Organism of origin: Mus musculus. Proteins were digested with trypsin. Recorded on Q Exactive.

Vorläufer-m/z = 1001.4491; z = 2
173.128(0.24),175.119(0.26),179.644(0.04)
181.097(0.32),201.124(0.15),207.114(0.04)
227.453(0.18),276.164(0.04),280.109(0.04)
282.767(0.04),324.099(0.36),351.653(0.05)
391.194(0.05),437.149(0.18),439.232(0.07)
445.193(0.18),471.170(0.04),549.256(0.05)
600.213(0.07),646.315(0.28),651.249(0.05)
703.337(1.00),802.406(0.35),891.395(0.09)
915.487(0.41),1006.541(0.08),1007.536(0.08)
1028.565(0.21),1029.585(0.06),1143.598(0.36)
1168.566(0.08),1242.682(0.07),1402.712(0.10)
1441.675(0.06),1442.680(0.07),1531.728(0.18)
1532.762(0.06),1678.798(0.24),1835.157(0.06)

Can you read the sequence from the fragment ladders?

The neutral mass is 2000.884 Da for the 2+ precursor at m/z 1001.4491.

y ions, from the C-terminus, starting at water plus a proton (19.018):
y1 175.119: +156.101 = R
y3 391.194: +216.075 = a gap (could be D + T, or E + S, in either order)
y5 549.256: +158.062 = a gap (could be A + S, or G + T, in either order)
y6 646.315: +97.059 = P
y7 703.337: +57.022 = G
y8 802.406: +99.069 = V
y9 915.487: +113.081 = L/I
y10 1028.565: +113.078 = L/I
y11 1143.598: +115.033 = D
y12 1242.682: +99.084 = V
y13 1402.712: +160.030 = C(+57.02)
Beyond the last y ion, up to the whole peptide (MH+): 599.18 = a stretch that the mass alone does not identify

Take a proton (1.007) as the start and read the b series from the N-terminus:
b2 324.099: +323.092 = a gap (could be C(+57.02) + Y, in either order)
b3 471.170: +147.071 = F
b4 600.213: +129.043 = E

The steps fix [323.092 Da]FEC[Carbamidomethyl]VDLLVGP[158.062 Da][216.075 Da]R, where a mass stands for residues that they leave open. Read L as L or I.

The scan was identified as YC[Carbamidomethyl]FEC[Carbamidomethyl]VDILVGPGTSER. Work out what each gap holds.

YC[Carbamidomethyl] accounts for the 323.092 gap (calc. 323.094).
GT accounts for the 158.062 gap (calc. 158.069).
SE accounts for the 216.075 gap (calc. 216.075).
Its calculated mass is 2000.897 Da, and the precursor gives 2000.884.

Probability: 99%
Annotation:
- 175.119: y1
- 324.099: b2
- 391.194: y3
- 437.149: internal C[Carbamidomethyl]FE
- 471.170: b3
- 549.256: y5
- 600.213: b4
- 646.315: y6
- 703.337: y7
- 802.406: y8
- 915.487: y9
- 1028.565: y10
- 1143.598: y11
- 1242.682: y12
- 1402.712: y13
- 1531.728: y14
- 1678.798: y15